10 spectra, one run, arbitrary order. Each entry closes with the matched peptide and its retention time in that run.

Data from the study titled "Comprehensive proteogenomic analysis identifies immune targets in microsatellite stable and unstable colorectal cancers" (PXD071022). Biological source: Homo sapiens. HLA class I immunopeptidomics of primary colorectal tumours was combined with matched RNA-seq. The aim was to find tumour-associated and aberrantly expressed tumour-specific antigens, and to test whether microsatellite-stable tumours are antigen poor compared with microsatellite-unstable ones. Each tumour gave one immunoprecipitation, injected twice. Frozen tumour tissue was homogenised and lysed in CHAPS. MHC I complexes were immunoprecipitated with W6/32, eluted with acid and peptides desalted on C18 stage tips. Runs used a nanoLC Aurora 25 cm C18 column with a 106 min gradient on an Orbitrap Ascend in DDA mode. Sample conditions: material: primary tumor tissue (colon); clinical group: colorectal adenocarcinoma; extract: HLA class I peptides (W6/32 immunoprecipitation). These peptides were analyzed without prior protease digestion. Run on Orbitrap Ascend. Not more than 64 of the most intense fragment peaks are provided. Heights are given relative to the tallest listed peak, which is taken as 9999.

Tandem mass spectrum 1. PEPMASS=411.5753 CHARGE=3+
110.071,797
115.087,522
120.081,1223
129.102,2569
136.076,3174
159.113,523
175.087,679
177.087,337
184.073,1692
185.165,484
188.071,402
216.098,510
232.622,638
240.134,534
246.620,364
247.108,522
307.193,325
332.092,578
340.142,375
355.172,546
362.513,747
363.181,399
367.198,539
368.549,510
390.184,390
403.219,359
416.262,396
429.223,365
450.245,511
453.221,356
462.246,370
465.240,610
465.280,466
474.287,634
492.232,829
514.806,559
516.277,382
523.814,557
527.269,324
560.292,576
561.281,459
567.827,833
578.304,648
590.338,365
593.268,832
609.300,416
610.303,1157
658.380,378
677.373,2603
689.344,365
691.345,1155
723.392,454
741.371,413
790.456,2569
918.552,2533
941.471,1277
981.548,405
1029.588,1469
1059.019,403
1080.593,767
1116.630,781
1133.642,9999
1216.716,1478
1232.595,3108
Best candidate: VSQKISKTRW (prob. 0.99)
What each peak is:
110.071,797 <n/a>
115.087,522 <n/a>
120.081,1223 <n/a>
129.102,2569 <n/a>
136.076,3174 <n/a>
159.113,523 <a2>
175.087,679 <n/a>
177.087,337 <n/a>
184.073,1692 <n/a>
185.165,484 <n/a>
188.071,402 <n/a>
216.098,510 <n/a>
232.622,638 <n/a>
240.134,534 <n/a>
246.620,364 <n/a>
247.108,522 <n/a>
307.193,325 <n/a>
332.092,578 <n/a>
340.142,375 <n/a>
355.172,546 <n/a>
362.513,747 <n/a>
363.181,399 <n/a>
367.198,539 <n/a>
368.549,510 <n/a>
390.184,390 <n/a>
403.219,359 <n/a>
416.262,396 <n/a>
429.223,365 <n/a>
450.245,511 <n/a>
453.221,356 <n/a>
462.246,370 <y3>
465.240,610 <n/a>
465.280,466 <n/a>
474.287,634 <n/a>
492.232,829 <n/a>
514.806,559 <n/a>
516.277,382 <n/a>
523.814,557 <n/a>
527.269,324 <n/a>
560.292,576 <n/a>
561.281,459 <n/a>
567.827,833 <n/a>
578.304,648 <n/a>
590.338,365 <y4>
593.268,832 <n/a>
609.300,416 <n/a>
610.303,1157 <n/a>
658.380,378 <n/a>
677.373,2603 <y5>
689.344,365 <n/a>
691.345,1155 <n/a>
723.392,454 <n/a>
741.371,413 <n/a>
790.456,2569 <y6>
918.552,2533 <y7>
941.471,1277 <n/a>
981.548,405 <n/a>
1029.588,1469 <y8-NH3>
1059.019,403 <n/a>
1080.593,767 <n/a>
1116.630,781 <n/a>
1133.642,9999 <y9>
1216.716,1478 <n/a>
1232.595,3108 <n/a>
Retention time: 29.5 min

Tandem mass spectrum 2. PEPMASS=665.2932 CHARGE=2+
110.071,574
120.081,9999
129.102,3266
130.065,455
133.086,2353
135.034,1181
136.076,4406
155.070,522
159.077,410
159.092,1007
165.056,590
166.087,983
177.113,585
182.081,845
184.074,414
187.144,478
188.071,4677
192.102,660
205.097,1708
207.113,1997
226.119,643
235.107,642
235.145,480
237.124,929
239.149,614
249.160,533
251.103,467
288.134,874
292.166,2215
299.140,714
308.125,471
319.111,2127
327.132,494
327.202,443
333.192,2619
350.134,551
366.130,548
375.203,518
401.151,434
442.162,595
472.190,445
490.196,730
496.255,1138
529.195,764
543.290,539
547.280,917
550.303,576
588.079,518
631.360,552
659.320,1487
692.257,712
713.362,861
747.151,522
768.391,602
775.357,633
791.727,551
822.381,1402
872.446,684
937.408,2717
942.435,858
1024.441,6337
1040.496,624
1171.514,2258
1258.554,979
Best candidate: ASFSDYYYKW (prob. 0.99)
What each peak is:
110.071,574 <n/a>
120.081,9999 <imm F>
129.102,3266 <n/a>
130.065,455 <n/a>
133.086,2353 <n/a>
135.034,1181 <n/a>
136.076,4406 <imm Y>
155.070,522 <n/a>
159.077,410 <b2>
159.092,1007 <imm W>
165.056,590 <n/a>
166.087,983 <n/a>
177.113,585 <n/a>
182.081,845 <n/a>
184.074,414 <n/a>
187.144,478 <n/a>
188.071,4677 <n/a>
192.102,660 <n/a>
205.097,1708 <y1>
207.113,1997 <int SF-CO>
226.119,643 <n/a>
235.107,642 <int SF>
235.145,480 <n/a>
237.124,929 <n/a>
239.149,614 <n/a>
249.160,533 <n/a>
251.103,467 <n/a>
288.134,874 <b3-H2O>
292.166,2215 <int YK>
299.140,714 <int YY-CO>
308.125,471 <n/a>
319.111,2127 <n/a>
327.132,494 <int YY>
327.202,443 <n/a>
333.192,2619 <y2>
350.134,551 <int FSD>
366.130,548 <int SDY>
375.203,518 <n/a>
401.151,434 <n/a>
442.162,595 <int DYY>
472.190,445 <n/a>
490.196,730 <b5-H2O>
496.255,1138 <y3>
529.195,764 <int SDYY>
543.290,539 <n/a>
547.280,917 <n/a>
550.303,576 <n/a>
588.079,518 <n/a>
631.360,552 <n/a>
659.320,1487 <y4>
692.257,712 <n/a>
713.362,861 <n/a>
747.151,522 <n/a>
768.391,602 <n/a>
775.357,633 <n/a>
791.727,551 <n/a>
822.381,1402 <y5>
872.446,684 <n/a>
937.408,2717 <y6>
942.435,858 <n/a>
1024.441,6337 <y7>
1040.496,624 <n/a>
1171.514,2258 <y8>
1258.554,979 <n/a>
Retention time: 96.8 min

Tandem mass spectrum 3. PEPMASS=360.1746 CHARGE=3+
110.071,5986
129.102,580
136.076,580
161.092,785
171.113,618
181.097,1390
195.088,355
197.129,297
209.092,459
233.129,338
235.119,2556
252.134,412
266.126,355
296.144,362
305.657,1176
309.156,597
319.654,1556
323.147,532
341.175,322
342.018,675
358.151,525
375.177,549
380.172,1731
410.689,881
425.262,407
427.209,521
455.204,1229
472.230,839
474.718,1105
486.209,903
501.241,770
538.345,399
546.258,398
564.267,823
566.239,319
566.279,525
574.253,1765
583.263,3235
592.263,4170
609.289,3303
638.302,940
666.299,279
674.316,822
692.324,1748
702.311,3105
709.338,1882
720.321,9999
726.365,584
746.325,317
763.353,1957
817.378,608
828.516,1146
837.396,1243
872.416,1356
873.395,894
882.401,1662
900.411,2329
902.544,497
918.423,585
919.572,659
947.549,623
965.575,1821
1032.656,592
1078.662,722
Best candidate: HPYGHQPTAA (prob. 0.99)
What each peak is:
110.071,5986 <imm H>
129.102,580 <n/a>
136.076,580 <imm Y>
161.092,785 <y2>
171.113,618 <n/a>
181.097,1390 <n/a>
195.088,355 <int GH>
197.129,297 <n/a>
209.092,459 <n/a>
233.129,338 <n/a>
235.119,2556 <b2>
252.134,412 <n/a>
266.126,355 <int HQ>
296.144,362 <n/a>
305.657,1176 <n/a>
309.156,597 <n/a>
319.654,1556 <n/a>
323.147,532 <int GHQ>
341.175,322 <n/a>
342.018,675 <n/a>
358.151,525 <int YGH>
375.177,549 <n/a>
380.172,1731 <b3-H2O>
410.689,881 <n/a>
425.262,407 <n/a>
427.209,521 <a4>
455.204,1229 <b4>
472.230,839 <n/a>
474.718,1105 <n/a>
486.209,903 <int YGHQ>
501.241,770 <n/a>
538.345,399 <n/a>
546.258,398 <n/a>
564.267,823 <a5>
566.239,319 <n/a>
566.279,525 <n/a>
574.253,1765 <b5-H2O>
583.263,3235 <int PYGHQ>
592.263,4170 <b5>
609.289,3303 <n/a>
638.302,940 <n/a>
666.299,279 <n/a>
674.316,822 <n/a>
692.324,1748 <a6>
702.311,3105 <b6-H2O>
709.338,1882 <n/a>
720.321,9999 <b6>
726.365,584 <n/a>
746.325,317 <n/a>
763.353,1957 <n/a>
817.378,608 <b7>
828.516,1146 <n/a>
837.396,1243 <n/a>
872.416,1356 <n/a>
873.395,894 <n/a>
882.401,1662 <n/a>
900.411,2329 <b8-H2O>
902.544,497 <n/a>
918.423,585 <b8>
919.572,659 <n/a>
947.549,623 <n/a>
965.575,1821 <n/a>
1032.656,592 <n/a>
1078.662,722 <n/a>
Retention time: 14.6 min

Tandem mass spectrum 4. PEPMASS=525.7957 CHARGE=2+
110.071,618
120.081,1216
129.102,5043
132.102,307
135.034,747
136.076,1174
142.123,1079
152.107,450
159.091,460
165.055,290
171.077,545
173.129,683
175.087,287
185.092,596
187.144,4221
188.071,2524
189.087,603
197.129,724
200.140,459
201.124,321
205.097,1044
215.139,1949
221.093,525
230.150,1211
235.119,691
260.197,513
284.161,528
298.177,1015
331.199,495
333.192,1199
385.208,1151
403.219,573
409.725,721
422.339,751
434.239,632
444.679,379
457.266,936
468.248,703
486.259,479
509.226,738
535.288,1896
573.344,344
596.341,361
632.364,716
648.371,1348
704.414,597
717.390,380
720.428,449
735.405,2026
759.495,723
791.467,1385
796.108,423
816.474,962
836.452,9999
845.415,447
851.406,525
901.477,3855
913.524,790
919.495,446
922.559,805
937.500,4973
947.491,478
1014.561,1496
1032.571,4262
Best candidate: ITTSLTTKW (prob. 0.99)
What each peak is:
110.071,618 <n/a>
120.081,1216 <n/a>
129.102,5043 <n/a>
132.102,307 <n/a>
135.034,747 <n/a>
136.076,1174 <n/a>
142.123,1079 <n/a>
152.107,450 <n/a>
159.091,460 <imm W>
165.055,290 <n/a>
171.077,545 <int TS-H2O>
173.129,683 <int SL-CO>
175.087,287 <n/a>
185.092,596 <n/a>
187.144,4221 <a2>
188.071,2524 <n/a>
189.087,603 <int TS>
197.129,724 <b2-H2O>
200.140,459 <n/a>
201.124,321 <int SL>
205.097,1044 <y1>
215.139,1949 <b2>
221.093,525 <n/a>
230.150,1211 <int TK>
235.119,691 <n/a>
260.197,513 <n/a>
284.161,528 <n/a>
298.177,1015 <b3-H2O>
331.199,495 <int TTK>
333.192,1199 <y2>
385.208,1151 <b4-H2O>
403.219,573 <b4>
409.725,721 <y7-H2O++>
422.339,751 <n/a>
434.239,632 <y3>
444.679,379 <n/a>
457.266,936 <n/a>
468.248,703 <n/a>
486.259,479 <n/a>
509.226,738 <n/a>
535.288,1896 <y4>
573.344,344 <n/a>
596.341,361 <n/a>
632.364,716 <n/a>
648.371,1348 <y5>
704.414,597 <n/a>
717.390,380 <y6-H2O>
720.428,449 <n/a>
735.405,2026 <y6>
759.495,723 <n/a>
791.467,1385 <n/a>
796.108,423 <n/a>
816.474,962 <n/a>
836.452,9999 <y7>
845.415,447 <n/a>
851.406,525 <n/a>
901.477,3855 <n/a>
913.524,790 <n/a>
919.495,446 <y8-H2O>
922.559,805 <n/a>
937.500,4973 <y8>
947.491,478 <n/a>
1014.561,1496 <n/a>
1032.571,4262 <n/a>
Likely interfering peptide: KYTTLIAKL [z=2] - 132.102 -> y1; 260.197 -> y2; 720.428 -> b6; 759.495 -> y7; 791.467 -> b7; 922.559 -> y8
Retention time: 69.4 min

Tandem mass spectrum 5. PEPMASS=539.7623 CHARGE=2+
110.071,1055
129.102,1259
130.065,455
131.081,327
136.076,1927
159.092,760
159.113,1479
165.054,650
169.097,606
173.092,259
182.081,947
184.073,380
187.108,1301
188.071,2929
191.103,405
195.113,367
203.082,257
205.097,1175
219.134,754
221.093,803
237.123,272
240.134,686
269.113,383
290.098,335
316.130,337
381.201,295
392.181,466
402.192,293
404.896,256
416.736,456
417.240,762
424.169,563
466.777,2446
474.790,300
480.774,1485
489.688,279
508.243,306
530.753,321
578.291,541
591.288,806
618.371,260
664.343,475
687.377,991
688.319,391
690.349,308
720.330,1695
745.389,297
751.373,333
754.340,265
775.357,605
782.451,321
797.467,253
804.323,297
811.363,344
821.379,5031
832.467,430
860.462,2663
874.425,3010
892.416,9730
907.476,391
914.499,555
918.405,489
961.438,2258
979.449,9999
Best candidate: VSATERTEW (prob. 0.99)
What each peak is:
110.071,1055 <n/a>
129.102,1259 <n/a>
130.065,455 <n/a>
131.081,327 <n/a>
136.076,1927 <n/a>
159.092,760 <imm W>
159.113,1479 <a2>
165.054,650 <n/a>
169.097,606 <b2-H2O>
173.092,259 <int AT>
182.081,947 <n/a>
184.073,380 <n/a>
187.108,1301 <b2>
188.071,2929 <n/a>
191.103,405 <n/a>
195.113,367 <n/a>
203.082,257 <n/a>
205.097,1175 <y1>
219.134,754 <n/a>
221.093,803 <n/a>
237.123,272 <n/a>
240.134,686 <b3-H2O>
269.113,383 <n/a>
290.098,335 <n/a>
316.130,337 <y2-H2O>
381.201,295 <n/a>
392.181,466 <n/a>
402.192,293 <y6-H2O++>
404.896,256 <n/a>
416.736,456 <n/a>
417.240,762 <n/a>
424.169,563 <n/a>
466.777,2446 <n/a>
474.790,300 <n/a>
480.774,1485 <n/a>
489.688,279 <n/a>
508.243,306 <n/a>
530.753,321 <precursor-H2O++>
578.291,541 <n/a>
591.288,806 <y4>
618.371,260 <n/a>
664.343,475 <n/a>
687.377,991 <n/a>
688.319,391 <n/a>
690.349,308 <n/a>
720.330,1695 <y5>
745.389,297 <b7>
751.373,333 <n/a>
754.340,265 <n/a>
775.357,605 <n/a>
782.451,321 <n/a>
797.467,253 <n/a>
804.323,297 <n/a>
811.363,344 <n/a>
821.379,5031 <y6>
832.467,430 <n/a>
860.462,2663 <n/a>
874.425,3010 <b8>
892.416,9730 <y7>
907.476,391 <n/a>
914.499,555 <n/a>
918.405,489 <n/a>
961.438,2258 <y8-H2O>
979.449,9999 <y8>
Retention time: 43.9 min

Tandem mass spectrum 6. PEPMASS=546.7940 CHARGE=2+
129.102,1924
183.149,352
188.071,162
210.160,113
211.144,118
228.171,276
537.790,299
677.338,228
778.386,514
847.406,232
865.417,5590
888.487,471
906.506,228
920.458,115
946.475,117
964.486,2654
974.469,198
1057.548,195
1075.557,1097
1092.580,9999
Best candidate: KVSTSRQTW (prob. 0.99)
What each peak is:
129.102,1924 <n/a>
183.149,352 <n/a>
188.071,162 <n/a>
210.160,113 <b2-H2O>
211.144,118 <b2-NH3>
228.171,276 <b2>
537.790,299 <precursor-H2O++>
677.338,228 <y5>
778.386,514 <y6>
847.406,232 <y7-H2O>
865.417,5590 <y7>
888.487,471 <b8>
906.506,228 <n/a>
920.458,115 <n/a>
946.475,117 <y8-H2O>
964.486,2654 <y8>
974.469,198 <n/a>
1057.548,195 <n/a>
1075.557,1097 <n/a>
1092.580,9999 <precursor>
Retention time: 26.6 min

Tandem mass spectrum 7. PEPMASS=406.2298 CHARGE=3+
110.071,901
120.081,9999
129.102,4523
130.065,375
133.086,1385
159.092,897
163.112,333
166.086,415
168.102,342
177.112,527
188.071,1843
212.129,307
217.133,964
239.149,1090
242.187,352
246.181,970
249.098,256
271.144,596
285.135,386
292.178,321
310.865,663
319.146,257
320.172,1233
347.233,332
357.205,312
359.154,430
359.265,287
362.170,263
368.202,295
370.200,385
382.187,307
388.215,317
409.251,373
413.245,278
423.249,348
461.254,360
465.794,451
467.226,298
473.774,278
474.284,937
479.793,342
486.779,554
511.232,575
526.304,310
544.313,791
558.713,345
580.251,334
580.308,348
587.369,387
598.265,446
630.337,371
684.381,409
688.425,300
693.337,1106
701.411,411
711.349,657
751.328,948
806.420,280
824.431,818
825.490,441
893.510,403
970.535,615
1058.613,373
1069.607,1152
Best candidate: FPFHESILKV (prob. 0.99)
What each peak is:
110.071,901 <imm H>
120.081,9999 <imm F>
129.102,4523 <n/a>
130.065,375 <n/a>
133.086,1385 <n/a>
159.092,897 <n/a>
163.112,333 <n/a>
166.086,415 <n/a>
168.102,342 <n/a>
177.112,527 <n/a>
188.071,1843 <n/a>
212.129,307 <n/a>
217.133,964 <a2>
239.149,1090 <n/a>
242.187,352 <n/a>
246.181,970 <y2>
249.098,256 <n/a>
271.144,596 <n/a>
285.135,386 <n/a>
292.178,321 <n/a>
310.865,663 <n/a>
319.146,257 <n/a>
320.172,1233 <n/a>
347.233,332 <n/a>
357.205,312 <y9+++>
359.154,430 <n/a>
359.265,287 <y3>
362.170,263 <n/a>
368.202,295 <n/a>
370.200,385 <n/a>
382.187,307 <int PFH>
388.215,317 <n/a>
409.251,373 <n/a>
413.245,278 <y7++>
423.249,348 <n/a>
461.254,360 <n/a>
465.794,451 <n/a>
467.226,298 <int HESI>
473.774,278 <n/a>
474.284,937 <n/a>
479.793,342 <n/a>
486.779,554 <y8++>
511.232,575 <int PFHE>
526.304,310 <y9-H2O++>
544.313,791 <n/a>
558.713,345 <n/a>
580.251,334 <n/a>
580.308,348 <n/a>
587.369,387 <n/a>
598.265,446 <int PFHES>
630.337,371 <n/a>
684.381,409 <n/a>
688.425,300 <y6>
693.337,1106 <n/a>
701.411,411 <n/a>
711.349,657 <int PFHESI>
751.328,948 <n/a>
806.420,280 <n/a>
824.431,818 <n/a>
825.490,441 <y7>
893.510,403 <n/a>
970.535,615 <n/a>
1058.613,373 <n/a>
1069.607,1152 <y9>
Retention time: 89.3 min

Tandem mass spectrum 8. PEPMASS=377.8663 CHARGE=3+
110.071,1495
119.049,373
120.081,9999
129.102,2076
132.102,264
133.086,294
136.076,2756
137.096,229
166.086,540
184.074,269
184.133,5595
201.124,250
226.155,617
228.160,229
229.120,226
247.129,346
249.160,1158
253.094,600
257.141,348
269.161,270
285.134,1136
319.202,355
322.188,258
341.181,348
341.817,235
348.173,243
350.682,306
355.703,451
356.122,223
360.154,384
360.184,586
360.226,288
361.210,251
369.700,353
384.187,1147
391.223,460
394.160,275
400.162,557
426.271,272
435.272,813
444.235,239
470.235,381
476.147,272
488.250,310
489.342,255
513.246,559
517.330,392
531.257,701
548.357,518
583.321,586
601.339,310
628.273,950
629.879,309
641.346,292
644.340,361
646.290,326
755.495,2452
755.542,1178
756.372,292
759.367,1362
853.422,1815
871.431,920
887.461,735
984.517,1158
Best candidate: FPKDIFHDL (prob. 0.99)
What each peak is:
110.071,1495 <imm H>
119.049,373 <n/a>
120.081,9999 <imm F>
129.102,2076 <n/a>
132.102,264 <y1>
133.086,294 <n/a>
136.076,2756 <n/a>
137.096,229 <n/a>
166.086,540 <n/a>
184.074,269 <n/a>
184.133,5595 <n/a>
201.124,250 <n/a>
226.155,617 <n/a>
228.160,229 <n/a>
229.120,226 <y2-H2O>
247.129,346 <y2>
249.160,1158 <n/a>
253.094,600 <n/a>
257.141,348 <n/a>
269.161,270 <n/a>
285.134,1136 <n/a>
319.202,355 <n/a>
322.188,258 <n/a>
341.181,348 <int PKD>
341.817,235 <n/a>
348.173,243 <n/a>
350.682,306 <n/a>
355.703,451 <n/a>
356.122,223 <n/a>
360.154,384 <n/a>
360.184,586 <n/a>
360.226,288 <n/a>
361.210,251 <n/a>
369.700,353 <n/a>
384.187,1147 <y3>
391.223,460 <n/a>
394.160,275 <n/a>
400.162,557 <int FHD>
426.271,272 <n/a>
435.272,813 <n/a>
444.235,239 <y7++>
470.235,381 <b4-H2O>
476.147,272 <n/a>
488.250,310 <b4>
489.342,255 <n/a>
513.246,559 <y4-H2O>
517.330,392 <n/a>
531.257,701 <y4>
548.357,518 <n/a>
583.321,586 <b5-H2O>
601.339,310 <b5>
628.273,950 <n/a>
629.879,309 <n/a>
641.346,292 <n/a>
644.340,361 <y5>
646.290,326 <n/a>
755.495,2452 <n/a>
755.542,1178 <n/a>
756.372,292 <n/a>
759.367,1362 <y6>
853.422,1815 <n/a>
871.431,920 <n/a>
887.461,735 <y7>
984.517,1158 <y8>
Retention time: 91.8 min

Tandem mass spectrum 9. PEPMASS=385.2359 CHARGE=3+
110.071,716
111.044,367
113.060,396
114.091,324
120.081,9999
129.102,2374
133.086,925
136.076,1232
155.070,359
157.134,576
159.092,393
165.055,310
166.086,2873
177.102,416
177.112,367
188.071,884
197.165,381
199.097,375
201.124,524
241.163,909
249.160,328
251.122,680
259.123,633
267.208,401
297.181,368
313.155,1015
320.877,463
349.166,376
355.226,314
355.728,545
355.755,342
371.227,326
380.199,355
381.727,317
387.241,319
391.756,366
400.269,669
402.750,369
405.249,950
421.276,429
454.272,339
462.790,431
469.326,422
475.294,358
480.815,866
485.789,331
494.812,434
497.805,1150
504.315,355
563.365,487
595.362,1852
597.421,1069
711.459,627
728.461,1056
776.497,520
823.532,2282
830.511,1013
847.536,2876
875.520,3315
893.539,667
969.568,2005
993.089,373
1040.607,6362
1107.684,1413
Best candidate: LAKRIKMFF (prob. 0.99)
What each peak is:
110.071,716 <n/a>
111.044,367 <n/a>
113.060,396 <n/a>
114.091,324 <n/a>
120.081,9999 <imm F>
129.102,2374 <n/a>
133.086,925 <n/a>
136.076,1232 <n/a>
155.070,359 <n/a>
157.134,576 <a2>
159.092,393 <n/a>
165.055,310 <n/a>
166.086,2873 <y1>
177.102,416 <n/a>
177.112,367 <n/a>
188.071,884 <n/a>
197.165,381 <n/a>
199.097,375 <n/a>
201.124,524 <n/a>
241.163,909 <n/a>
249.160,328 <n/a>
251.122,680 <n/a>
259.123,633 <n/a>
267.208,401 <n/a>
297.181,368 <n/a>
313.155,1015 <y2>
320.877,463 <n/a>
349.166,376 <n/a>
355.226,314 <n/a>
355.728,545 <n/a>
355.755,342 <b6++>
371.227,326 <n/a>
380.199,355 <n/a>
381.727,317 <n/a>
387.241,319 <n/a>
391.756,366 <n/a>
400.269,669 <n/a>
402.750,369 <n/a>
405.249,950 <n/a>
421.276,429 <b7++>
454.272,339 <n/a>
462.790,431 <n/a>
469.326,422 <b4>
475.294,358 <n/a>
480.815,866 <n/a>
485.789,331 <n/a>
494.812,434 <b8++>
497.805,1150 <n/a>
504.315,355 <n/a>
563.365,487 <n/a>
595.362,1852 <n/a>
597.421,1069 <n/a>
711.459,627 <n/a>
728.461,1056 <n/a>
776.497,520 <n/a>
823.532,2282 <b7-H2O>
830.511,1013 <n/a>
847.536,2876 <n/a>
875.520,3315 <n/a>
893.539,667 <n/a>
969.568,2005 <y7>
993.089,373 <n/a>
1040.607,6362 <y8>
1107.684,1413 <n/a>
Retention time: 70.0 min

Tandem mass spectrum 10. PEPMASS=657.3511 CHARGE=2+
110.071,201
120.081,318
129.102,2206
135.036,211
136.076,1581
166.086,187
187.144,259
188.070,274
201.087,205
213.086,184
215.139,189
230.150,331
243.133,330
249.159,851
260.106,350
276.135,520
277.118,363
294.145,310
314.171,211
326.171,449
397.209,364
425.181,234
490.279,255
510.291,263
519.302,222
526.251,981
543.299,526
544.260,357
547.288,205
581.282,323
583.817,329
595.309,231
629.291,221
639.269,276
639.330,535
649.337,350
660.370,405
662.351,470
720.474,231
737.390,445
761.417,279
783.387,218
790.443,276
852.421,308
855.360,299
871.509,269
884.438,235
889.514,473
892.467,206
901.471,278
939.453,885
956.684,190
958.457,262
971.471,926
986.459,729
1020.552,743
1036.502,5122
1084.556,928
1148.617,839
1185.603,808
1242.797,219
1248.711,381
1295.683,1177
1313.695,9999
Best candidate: KTISTMKVMQF (prob. 0.99)
What each peak is:
110.071,201 <n/a>
120.081,318 <imm F>
129.102,2206 <n/a>
135.036,211 <n/a>
136.076,1581 <n/a>
166.086,187 <y1>
187.144,259 <n/a>
188.070,274 <n/a>
201.087,205 <n/a>
213.086,184 <n/a>
215.139,189 <n/a>
230.150,331 <b2>
243.133,330 <n/a>
249.159,851 <n/a>
260.106,350 <n/a>
276.135,520 <y2-H2O>
277.118,363 <y2-NH3>
294.145,310 <y2>
314.171,211 <n/a>
326.171,449 <n/a>
397.209,364 <n/a>
425.181,234 <y3>
490.279,255 <n/a>
510.291,263 <n/a>
519.302,222 <n/a>
526.251,981 <n/a>
543.299,526 <n/a>
544.260,357 <n/a>
547.288,205 <n/a>
581.282,323 <n/a>
583.817,329 <n/a>
595.309,231 <n/a>
629.291,221 <n/a>
639.269,276 <n/a>
639.330,535 <n/a>
649.337,350 <n/a>
660.370,405 <n/a>
662.351,470 <b6>
720.474,231 <n/a>
737.390,445 <n/a>
761.417,279 <n/a>
783.387,218 <y6>
790.443,276 <b7>
852.421,308 <n/a>
855.360,299 <n/a>
871.509,269 <b8-H2O>
884.438,235 <y7>
889.514,473 <b8>
892.467,206 <n/a>
901.471,278 <n/a>
939.453,885 <n/a>
956.684,190 <n/a>
958.457,262 <n/a>
971.471,926 <y8>
986.459,729 <n/a>
1020.552,743 <b9>
1036.502,5122 <n/a>
1084.556,928 <y9>
1148.617,839 <b10>
1185.603,808 <y10>
1242.797,219 <n/a>
1248.711,381 <n/a>
1295.683,1177 <n/a>
1313.695,9999 <precursor>
Retention time: 71.1 min